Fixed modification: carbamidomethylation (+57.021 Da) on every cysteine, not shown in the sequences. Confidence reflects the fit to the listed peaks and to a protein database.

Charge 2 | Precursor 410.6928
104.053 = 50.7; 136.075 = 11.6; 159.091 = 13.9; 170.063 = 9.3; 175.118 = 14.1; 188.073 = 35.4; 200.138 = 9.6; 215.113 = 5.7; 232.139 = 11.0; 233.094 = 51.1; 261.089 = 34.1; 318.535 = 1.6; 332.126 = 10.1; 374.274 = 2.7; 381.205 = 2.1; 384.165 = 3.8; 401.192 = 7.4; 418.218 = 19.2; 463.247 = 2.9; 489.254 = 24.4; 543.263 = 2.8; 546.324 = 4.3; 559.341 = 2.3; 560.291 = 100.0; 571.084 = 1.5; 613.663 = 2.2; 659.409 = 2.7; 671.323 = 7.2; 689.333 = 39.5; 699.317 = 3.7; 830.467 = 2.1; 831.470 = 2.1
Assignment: MEAAWGR, 0.99
Chemical formula: C35H53N11O10S
Cleavages seen: 6 of 6
Stretches of unproven order: none
Matched peaks:
104.053 = 50.7 <immonium M>; 136.075 = 11.6 <?>; 159.091 = 13.9 <immonium W>; 170.063 = 9.3 <?>; 175.118 = 14.1 <y1>; 188.073 = 35.4 <?>; 200.138 = 9.6 <?>; 215.113 = 5.7 <y2-NH3>; 232.139 = 11.0 <y2>; 233.094 = 51.1 <a2>; 261.089 = 34.1 <b2>; 318.535 = 1.6 <?>; 332.126 = 10.1 <b3>; 374.274 = 2.7 <?>; 381.205 = 2.1 <?>; 384.165 = 3.8 <?>; 401.192 = 7.4 <y3-NH3>; 418.218 = 19.2 <y3>; 463.247 = 2.9 <?>; 489.254 = 24.4 <y4>; 543.263 = 2.8 <y5-NH3>; 546.324 = 4.3 <?>; 559.341 = 2.3 <?>; 560.291 = 100.0 <y5>; 571.084 = 1.5 <?>; 613.663 = 2.2 <?>; 659.409 = 2.7 <?>; 671.323 = 7.2 <y6-H2O>; 689.333 = 39.5 <y6>; 699.317 = 3.7 <?>; 830.467 = 2.1 <?>; 831.470 = 2.1 <?>
Likely also present: VANLGNLGDKVK [z=3] - 374.27 (y3) | 546.32 (y5) | 659.41 (y6) | 830.47 (y8)

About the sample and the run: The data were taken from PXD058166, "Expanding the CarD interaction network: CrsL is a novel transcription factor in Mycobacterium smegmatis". The sample was obtained from Mycolicibacterium smegmatis. Sample conditions: material: cells; genotype: CarD-FLAG; treatment: anhydrotetracycline induction; dose: 1 ng/mL anhydrotetracycline; time: exponential phase (6 h); medium: Middlebrook 7H9 with 0.2% glycerol and 0.05% Tween 80; extract: anti-FLAG immunoprecipitation eluate. The sample was digested using trypsin. Instrument and fragmentation method: Orbitrap Fusion Lumos, HCD.